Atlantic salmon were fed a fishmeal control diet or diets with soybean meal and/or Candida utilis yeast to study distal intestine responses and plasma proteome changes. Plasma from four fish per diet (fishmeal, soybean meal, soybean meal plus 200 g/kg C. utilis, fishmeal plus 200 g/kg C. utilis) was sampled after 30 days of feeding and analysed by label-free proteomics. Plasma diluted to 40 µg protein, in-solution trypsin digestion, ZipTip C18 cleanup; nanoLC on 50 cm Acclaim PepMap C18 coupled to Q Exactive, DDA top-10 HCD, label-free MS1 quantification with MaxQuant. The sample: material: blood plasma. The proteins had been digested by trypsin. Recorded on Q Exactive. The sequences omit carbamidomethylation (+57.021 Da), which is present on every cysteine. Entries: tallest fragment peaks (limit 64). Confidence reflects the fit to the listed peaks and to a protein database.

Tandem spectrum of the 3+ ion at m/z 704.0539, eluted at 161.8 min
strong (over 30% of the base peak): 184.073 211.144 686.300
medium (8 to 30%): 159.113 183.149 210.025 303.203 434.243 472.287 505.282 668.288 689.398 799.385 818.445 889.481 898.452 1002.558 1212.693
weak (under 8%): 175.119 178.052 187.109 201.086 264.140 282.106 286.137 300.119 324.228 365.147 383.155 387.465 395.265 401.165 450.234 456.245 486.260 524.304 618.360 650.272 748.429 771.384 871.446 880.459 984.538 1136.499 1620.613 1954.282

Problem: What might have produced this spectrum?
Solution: PDSTLGDLVPLIAEALAMGVK
Estimated confidence: 99%
Lower-ranked matches: -

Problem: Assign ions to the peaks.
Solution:
* 303.203 = y3
* 434.243 = y4
* 505.282 = y5
* 618.360 = y6
* 689.398 = y7
* 818.445 = y8
* 889.481 = y9
* 1002.558 = y10
* 1212.693 = y12
* 300.119 = b3
* 401.165 = b4
* 686.300 = b7
* 799.385 = b8
* 898.452 = b9
* 282.106 = b3-H2O
* 383.155 = b4-H2O
* 668.288 = b7-H2O
* 771.384 = a8
* 183.149 = int PL-CO
* 201.086 = int AE
* 211.144 = int PL
* 324.228 = int PLI
* 395.265 = int PLIA
* 524.304 = int PLIAE